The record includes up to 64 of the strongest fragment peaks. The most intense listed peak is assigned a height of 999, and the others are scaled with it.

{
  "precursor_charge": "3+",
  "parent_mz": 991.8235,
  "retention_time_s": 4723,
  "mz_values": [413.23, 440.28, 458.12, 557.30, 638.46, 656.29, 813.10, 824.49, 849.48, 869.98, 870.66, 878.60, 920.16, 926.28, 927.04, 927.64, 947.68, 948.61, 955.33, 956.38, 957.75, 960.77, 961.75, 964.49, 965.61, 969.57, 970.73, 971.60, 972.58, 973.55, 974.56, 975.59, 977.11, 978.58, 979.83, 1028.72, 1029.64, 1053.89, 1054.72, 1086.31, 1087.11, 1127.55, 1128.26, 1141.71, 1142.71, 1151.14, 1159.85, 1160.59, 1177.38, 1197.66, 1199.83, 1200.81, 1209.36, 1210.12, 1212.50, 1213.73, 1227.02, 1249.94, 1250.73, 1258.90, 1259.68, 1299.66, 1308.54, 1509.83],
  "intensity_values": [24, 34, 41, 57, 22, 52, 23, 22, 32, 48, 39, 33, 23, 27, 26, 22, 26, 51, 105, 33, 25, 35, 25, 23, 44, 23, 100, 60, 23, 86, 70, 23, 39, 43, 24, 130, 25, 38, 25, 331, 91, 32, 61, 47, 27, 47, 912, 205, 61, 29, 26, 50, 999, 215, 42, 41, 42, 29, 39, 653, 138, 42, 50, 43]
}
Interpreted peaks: y10 at 1197.66 | y14++ at 813.10 | y15++ +N at 869.98 | y17++ +GL at 955.33 | y18++ +M(ox) at 1028.72 | y19++ +D at 1086.31 | y20++ +F at 1159.85 | y21++ +V at 1209.36 | y22++ +V at 1258.90 | b5 at 458.12 | b6 +V at 557.30 | b7 +V at 656.29 | b21++ at 1128.26 | b5-H2O at 440.28
Candidates:
#1 AGDDVVVFDM(ox)GLNLSQVLIHDNVETEK, near certain
Modified residues: oxidation on M10
Formula: C128H205N33O46S
Cleavages seen: 10 of 26
Source protein: Ribonuclease J (rnj, A0A6C0UW94)
Protein positions: 23-49
Taxon: Haloferax volcanii
Neutral mass: 2972.449 Da
Residues the ladder does not order: A1-V5, G11-L12, L14-V17, L18-D21, N22-K27

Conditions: Taxon: Haloferax volcanii. The sample: strain: H66; genotype: wild type; material: cells; extract: cytosolic fraction; medium: Hv-Ca medium with uracil; time: exponential phase (OD650 0.6-0.74). Peptides were produced with trypsin as the protease. The spectra come from LTQ Orbitrap Velos, and fragmentation was by CID. Fragment tolerance: 0.5 m/z.